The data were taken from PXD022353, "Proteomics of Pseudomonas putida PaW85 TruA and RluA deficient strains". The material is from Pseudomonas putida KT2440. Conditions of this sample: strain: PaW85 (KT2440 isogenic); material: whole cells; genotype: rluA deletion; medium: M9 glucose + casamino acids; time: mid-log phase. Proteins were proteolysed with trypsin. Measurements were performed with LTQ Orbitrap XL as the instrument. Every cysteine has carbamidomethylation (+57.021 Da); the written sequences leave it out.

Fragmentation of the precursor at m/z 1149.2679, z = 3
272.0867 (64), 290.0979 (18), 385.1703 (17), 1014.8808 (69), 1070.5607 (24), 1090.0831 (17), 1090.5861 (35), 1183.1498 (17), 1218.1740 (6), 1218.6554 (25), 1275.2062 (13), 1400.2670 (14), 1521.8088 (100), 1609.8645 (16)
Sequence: DSSIPFSYLAGKPEPVGYSHDIQ(+0.98)LAVVDALKK (very low) / DSSIPFSYLAGKPEPVGYSHDIQLAVVDALKK with an M+1 precursor (very low)
The 1 Da shift has two readings: isotope or deamidation.
Annotation (best match): b3-H2O at 272.0867, y20^2+ at 1090.5861, y23^2+ at 1218.6554, b3 at 290.0979, b4-H2O at 385.1703, y22^2+ at 1183.1498, y26^2+ at 1400.2670, y24^2+ at 1275.2062